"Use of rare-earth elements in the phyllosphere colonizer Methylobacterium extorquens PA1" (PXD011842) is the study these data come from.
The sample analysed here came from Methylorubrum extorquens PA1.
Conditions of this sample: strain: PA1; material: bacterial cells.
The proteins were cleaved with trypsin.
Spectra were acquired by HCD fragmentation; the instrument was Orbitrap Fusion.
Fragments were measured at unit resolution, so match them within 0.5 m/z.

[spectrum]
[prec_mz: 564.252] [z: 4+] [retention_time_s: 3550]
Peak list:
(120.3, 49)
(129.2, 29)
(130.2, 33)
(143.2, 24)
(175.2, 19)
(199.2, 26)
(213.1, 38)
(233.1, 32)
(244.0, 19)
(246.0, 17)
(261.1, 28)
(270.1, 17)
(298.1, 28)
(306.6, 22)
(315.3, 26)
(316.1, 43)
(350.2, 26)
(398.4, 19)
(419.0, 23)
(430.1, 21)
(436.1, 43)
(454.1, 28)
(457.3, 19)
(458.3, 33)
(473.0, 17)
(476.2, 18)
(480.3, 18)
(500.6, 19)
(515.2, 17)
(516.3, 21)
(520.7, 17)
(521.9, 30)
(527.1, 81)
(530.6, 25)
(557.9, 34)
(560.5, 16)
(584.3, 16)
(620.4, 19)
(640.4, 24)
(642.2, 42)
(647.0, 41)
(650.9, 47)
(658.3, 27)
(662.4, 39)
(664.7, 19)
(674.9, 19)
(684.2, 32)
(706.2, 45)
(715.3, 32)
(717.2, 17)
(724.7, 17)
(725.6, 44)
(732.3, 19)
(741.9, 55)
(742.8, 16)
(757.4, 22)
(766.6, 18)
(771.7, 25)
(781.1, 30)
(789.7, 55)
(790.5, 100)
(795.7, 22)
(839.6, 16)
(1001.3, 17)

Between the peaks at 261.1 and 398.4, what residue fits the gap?
Spacing 137.3 -> histidine (H), residue mass 137.1.

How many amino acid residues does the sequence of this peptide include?
Length: 19 residues.

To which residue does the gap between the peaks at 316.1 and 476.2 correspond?
Peak-to-peak difference 160.1; matches cysteine (C) with carbamidomethylation, residue mass 160.0.

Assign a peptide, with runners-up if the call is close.
EWC(cam)SIPDSFSEGFKADHNK - very strong

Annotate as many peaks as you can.
y2 +NK at 261.1; y3 +H at 398.4; y5 +AD at 584.3; y11++ at 640.4; y12++ +S at 684.2; y14++ +PD at 789.7; y14+++ at 527.1; y17+++ +C(cam)SI at 647.0; b2 +EW at 316.1; b3 +C(cam) at 476.2; b13++ at 771.7; b2-H2O at 298.1; b5-H2O at 658.3; imm F at 120.3